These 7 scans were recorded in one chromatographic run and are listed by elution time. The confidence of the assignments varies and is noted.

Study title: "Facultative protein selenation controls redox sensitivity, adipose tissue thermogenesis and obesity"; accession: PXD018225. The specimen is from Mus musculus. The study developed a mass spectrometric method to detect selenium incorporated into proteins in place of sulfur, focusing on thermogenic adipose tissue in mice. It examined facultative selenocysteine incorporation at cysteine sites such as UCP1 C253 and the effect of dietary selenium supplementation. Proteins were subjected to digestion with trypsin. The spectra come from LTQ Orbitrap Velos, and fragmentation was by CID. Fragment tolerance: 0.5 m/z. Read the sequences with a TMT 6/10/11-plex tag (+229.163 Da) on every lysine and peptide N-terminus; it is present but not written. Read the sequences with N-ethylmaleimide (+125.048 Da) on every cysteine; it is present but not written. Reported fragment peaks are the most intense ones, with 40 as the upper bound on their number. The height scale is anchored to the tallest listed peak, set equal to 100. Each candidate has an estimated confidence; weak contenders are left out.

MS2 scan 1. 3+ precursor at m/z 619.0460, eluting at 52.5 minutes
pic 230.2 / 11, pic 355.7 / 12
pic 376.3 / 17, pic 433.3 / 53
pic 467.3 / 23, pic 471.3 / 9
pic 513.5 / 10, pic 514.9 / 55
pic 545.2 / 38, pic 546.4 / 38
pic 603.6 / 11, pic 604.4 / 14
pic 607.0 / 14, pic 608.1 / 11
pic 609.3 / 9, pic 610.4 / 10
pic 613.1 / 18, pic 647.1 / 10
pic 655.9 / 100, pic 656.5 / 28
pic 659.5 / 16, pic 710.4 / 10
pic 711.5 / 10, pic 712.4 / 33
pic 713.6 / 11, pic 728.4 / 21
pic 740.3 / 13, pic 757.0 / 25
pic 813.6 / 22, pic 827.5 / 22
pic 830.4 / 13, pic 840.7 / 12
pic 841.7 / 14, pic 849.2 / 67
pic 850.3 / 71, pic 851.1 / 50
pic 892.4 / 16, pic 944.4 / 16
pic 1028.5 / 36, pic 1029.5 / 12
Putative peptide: LSDFTESLKK
Confidence in the match: very strong
Modifications: only the fixed ones
Explained intensity: 24%
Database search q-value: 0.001
Labelled peaks: y7++ 655.9, b3+ 545.2, y9++ 757.0, y4++ 467.3, precursor-H2O+++ 613.1, y1+ 376.3, b9++ 740.3

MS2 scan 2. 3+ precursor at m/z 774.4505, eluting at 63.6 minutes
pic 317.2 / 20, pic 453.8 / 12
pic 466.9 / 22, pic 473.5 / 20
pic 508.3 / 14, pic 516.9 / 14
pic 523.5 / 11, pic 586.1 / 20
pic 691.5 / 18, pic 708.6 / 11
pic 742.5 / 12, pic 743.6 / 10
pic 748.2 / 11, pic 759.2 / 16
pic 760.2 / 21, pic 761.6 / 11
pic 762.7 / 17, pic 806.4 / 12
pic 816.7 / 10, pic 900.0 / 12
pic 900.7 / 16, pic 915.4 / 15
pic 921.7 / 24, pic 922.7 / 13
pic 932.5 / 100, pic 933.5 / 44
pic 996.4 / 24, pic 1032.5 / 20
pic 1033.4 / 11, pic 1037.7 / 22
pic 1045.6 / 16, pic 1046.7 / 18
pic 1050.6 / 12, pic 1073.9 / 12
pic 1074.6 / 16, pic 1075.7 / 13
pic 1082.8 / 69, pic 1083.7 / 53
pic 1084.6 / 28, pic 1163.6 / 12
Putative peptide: TFNVNTGSLLLPSDTKR
Confidence in the match: very strong
Modifications: only the fixed ones
Explained intensity: 47%
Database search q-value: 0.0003
Labelled peaks: y6+ 932.5, y6+ 13C 933.5, y16++ 996.4, y6++ or y11-H2O+++ 466.9, b8-H2O+ 1032.5, y3++ 317.2, b4+ 691.5, y7+ 1045.6, y12++ 759.2, b16++ 1074.6, y6-NH3+ 915.4, b8-H2O++ 516.9, b8+ 1050.6, b9+ 1163.6, y10+++ or b6++ 453.8, y7++ 523.5, y11++ 708.6, b8-H2O+ 13C 1033.4

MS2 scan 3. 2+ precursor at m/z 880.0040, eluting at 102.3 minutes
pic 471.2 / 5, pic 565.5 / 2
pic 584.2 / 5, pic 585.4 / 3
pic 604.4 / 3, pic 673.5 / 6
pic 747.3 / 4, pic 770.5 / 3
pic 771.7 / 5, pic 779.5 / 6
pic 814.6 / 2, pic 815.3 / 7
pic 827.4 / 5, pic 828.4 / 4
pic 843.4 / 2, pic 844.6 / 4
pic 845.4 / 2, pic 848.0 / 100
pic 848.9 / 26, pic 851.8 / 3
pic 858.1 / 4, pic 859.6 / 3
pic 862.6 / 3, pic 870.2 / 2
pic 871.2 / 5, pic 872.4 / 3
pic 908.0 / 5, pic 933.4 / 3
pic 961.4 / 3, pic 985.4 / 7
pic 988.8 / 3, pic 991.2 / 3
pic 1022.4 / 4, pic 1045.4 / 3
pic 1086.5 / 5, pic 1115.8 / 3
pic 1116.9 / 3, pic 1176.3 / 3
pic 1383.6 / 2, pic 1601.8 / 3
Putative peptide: CGPM[+15.9949]VLDALIK
Confidence in the match: strong
Modifications: oxidation on M4
Explained intensity: 10%
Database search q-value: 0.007
Labelled peaks: y4+ 673.5, b7+ 1086.5, precursor-H2O++ 871.2, a3+ 584.2, y5-H2O+ 770.5, b10+ 1383.6

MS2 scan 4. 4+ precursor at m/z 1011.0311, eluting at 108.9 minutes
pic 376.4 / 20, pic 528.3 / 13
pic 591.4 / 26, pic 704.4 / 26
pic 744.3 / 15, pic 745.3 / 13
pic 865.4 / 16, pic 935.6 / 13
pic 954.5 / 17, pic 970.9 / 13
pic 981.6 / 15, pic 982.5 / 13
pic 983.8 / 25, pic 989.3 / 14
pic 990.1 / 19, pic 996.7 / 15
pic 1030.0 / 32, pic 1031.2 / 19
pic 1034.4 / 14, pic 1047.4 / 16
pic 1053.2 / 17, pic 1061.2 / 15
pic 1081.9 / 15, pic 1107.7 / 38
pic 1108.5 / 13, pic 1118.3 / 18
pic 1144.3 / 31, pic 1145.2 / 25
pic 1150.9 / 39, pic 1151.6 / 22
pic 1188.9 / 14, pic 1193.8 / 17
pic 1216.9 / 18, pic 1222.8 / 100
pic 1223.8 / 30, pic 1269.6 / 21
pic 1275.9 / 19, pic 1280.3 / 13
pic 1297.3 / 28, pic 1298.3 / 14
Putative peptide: ITQSSLTICFPEYTGANKYDEAASYIQSK
Confidence in the match: strong
Modifications: only the fixed ones
Explained intensity: 20%
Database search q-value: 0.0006
Labelled peaks: y19++ 1297.3, y4+ 704.4, y3+ 591.4, b18++ 1269.6, y1+ 376.4, y6+ 954.5, y19+++ 865.4, b16++ 1034.4

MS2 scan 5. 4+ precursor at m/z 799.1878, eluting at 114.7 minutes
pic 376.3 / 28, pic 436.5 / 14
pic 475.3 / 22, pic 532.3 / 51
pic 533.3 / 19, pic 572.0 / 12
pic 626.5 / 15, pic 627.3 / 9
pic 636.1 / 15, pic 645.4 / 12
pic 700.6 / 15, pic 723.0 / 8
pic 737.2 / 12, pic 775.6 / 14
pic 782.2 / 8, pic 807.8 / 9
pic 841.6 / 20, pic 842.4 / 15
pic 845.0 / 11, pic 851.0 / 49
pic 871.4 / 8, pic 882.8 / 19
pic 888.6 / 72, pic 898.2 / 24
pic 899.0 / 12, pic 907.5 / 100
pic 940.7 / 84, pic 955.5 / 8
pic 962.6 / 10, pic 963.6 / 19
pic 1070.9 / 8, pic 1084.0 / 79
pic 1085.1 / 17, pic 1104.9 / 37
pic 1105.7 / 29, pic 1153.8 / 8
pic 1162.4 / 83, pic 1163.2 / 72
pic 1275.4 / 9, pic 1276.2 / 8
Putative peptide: GEETPVIVGSALCALEQRDPELGVK
Confidence in the match: very strong
Modifications: only the fixed ones
Explained intensity: 36%
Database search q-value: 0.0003
Labelled peaks: b19++ 1162.4, y3+ 532.3, b18++ 1104.9, y1+ 376.3, y2+ 475.3, b14++ 841.6, y3+ 13C 533.3, y10++ 700.6, y9++ 636.1, b6+ 842.4, y6++ 436.5, y8++ 572.0, y4+ 645.4, b16++ 962.6, b21++ 1275.4, y6+ 871.4, b7+ 955.5, y17++ 1070.9

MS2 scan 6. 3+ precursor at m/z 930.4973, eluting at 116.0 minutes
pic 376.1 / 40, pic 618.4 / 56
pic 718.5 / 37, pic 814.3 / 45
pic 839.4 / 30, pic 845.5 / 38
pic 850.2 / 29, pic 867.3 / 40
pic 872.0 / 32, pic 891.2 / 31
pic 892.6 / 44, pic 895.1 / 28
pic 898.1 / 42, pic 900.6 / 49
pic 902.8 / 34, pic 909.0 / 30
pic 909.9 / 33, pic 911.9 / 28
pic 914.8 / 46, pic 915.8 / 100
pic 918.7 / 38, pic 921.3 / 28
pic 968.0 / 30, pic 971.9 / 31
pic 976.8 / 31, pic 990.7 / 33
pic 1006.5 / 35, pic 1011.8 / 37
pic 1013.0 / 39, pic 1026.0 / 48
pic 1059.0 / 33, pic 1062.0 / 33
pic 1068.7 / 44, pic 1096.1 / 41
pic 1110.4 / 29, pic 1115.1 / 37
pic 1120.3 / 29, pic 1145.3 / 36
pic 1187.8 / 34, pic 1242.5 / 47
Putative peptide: GPAVGIDLGTTYSCVGVFQHGK
Confidence in the match: weak
Labelled peaks: y1+ 376.1, y5+ 845.5, y13++ 891.2, b7+ 839.4, b19++ or b10+ 1110.4, b15++ 895.1

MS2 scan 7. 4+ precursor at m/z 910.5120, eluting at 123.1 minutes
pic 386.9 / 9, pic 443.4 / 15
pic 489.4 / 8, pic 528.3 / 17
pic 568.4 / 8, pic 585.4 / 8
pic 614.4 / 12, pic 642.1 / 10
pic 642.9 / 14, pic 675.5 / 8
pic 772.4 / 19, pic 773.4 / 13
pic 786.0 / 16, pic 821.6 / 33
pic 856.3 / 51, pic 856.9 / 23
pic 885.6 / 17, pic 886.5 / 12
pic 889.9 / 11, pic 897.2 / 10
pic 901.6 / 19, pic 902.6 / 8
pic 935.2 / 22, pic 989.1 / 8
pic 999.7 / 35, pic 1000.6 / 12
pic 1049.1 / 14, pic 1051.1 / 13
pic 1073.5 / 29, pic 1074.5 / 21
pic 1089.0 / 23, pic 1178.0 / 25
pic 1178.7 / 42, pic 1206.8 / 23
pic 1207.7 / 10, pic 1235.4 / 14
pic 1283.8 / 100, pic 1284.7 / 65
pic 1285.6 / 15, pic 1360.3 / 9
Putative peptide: LPQFGISTPGSDLDINIKGPQVCGELK
Confidence in the match: very strong
Modifications: only the fixed ones
Explained intensity: 59%
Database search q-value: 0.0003
Labelled peaks: y19++ 1283.8, y19+++ 856.3, b17++ 999.7, y10++ 821.6, b8+ 1073.5, b18++ 1178.0, y17++ or b19++ 1206.8, y12++ 935.2, b8+ 13C 1074.5, b5+ 772.4, b6+ 885.6, y9++ 642.9, y18++ 1235.4, y14++ 1049.1, y8++ or b10++ 614.4, b6+ 13C 886.5, y20+++ 889.9, b5++ 386.9, b3+ 568.4, y2+ 489.4, y4+ 675.5